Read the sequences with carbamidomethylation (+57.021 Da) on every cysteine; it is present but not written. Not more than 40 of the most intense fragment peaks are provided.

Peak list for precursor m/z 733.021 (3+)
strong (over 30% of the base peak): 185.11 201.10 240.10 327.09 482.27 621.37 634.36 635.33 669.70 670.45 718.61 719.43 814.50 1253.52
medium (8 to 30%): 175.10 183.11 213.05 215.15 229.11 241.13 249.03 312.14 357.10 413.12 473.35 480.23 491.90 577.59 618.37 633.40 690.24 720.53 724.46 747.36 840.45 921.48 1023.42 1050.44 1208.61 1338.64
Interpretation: EQSSDLTPSGDVS[Phospho]PVK[Label:13C(6)15N(2)]PLSR[Label:13C(6)15N(4)]
Confidence: 98%
Formula: C76[13C]12H148N19[15N]6O37P
Bonds covered: 7 of 19
Protein: Microprocessor complex subunit DGCR8 (DGCR8, Q8WYQ5)
Residues: 365-384
Organism: Homo sapiens
Precursor neutral mass: 2196.041 Da
Order not fixed by the main ion series: Q2-T7, P8-S9, G10-S13, P14-V15, P17-S19
Explained peaks: 185.11: y1+; 482.27: y4+; 618.37: y5+; 814.50: y7+; 718.61: y13++; 690.24: y19+++; 473.35: b9++; 621.37: y12-H3PO4++; 1338.64: y13-H3PO4+; 921.48: y18-H3PO4++; 240.10: b2-H2O+; 327.09: b3-H2O+; 840.45: b8-H2O+

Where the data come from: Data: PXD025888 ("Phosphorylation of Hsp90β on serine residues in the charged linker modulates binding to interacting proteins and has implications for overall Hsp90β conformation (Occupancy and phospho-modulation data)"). The specimen is from Homo sapiens. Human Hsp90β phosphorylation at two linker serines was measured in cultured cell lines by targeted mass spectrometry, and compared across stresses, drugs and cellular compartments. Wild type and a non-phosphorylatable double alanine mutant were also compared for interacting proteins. Spectra were acquired on Orbitrap Fusion. Low-resolution MS/MS; allow 0.5 m/z on fragment masses.